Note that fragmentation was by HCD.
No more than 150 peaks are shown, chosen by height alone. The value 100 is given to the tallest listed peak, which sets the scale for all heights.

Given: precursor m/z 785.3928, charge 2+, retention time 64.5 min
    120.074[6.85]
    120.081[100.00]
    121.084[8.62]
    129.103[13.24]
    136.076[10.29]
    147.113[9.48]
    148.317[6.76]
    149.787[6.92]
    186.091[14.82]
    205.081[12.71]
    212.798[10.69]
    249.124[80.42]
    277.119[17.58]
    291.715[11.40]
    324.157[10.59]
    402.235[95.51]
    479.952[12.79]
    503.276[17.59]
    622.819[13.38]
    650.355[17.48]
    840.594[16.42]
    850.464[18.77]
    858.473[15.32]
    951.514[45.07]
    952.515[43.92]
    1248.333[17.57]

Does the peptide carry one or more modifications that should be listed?
None.

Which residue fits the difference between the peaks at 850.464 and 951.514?
The peaks are 101.050 apart, matching threonine (T) with residue mass 101.048.

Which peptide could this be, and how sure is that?
1. FEGGDITTVFTPSAK | almost certain

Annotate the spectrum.
147.113 y1 +K | 402.235 y4 +PSA | 650.355 y6 +FT | 850.464 y8 +TV | 951.514 y9 +T | 277.119 b2 +FE | 129.103 y1-H2O | 249.124 a2 | 120.081 immonium F | 121.084 immonium F iso1 | 952.515 y9 iso1

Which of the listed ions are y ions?
y1, y4, y6, y8 and y9.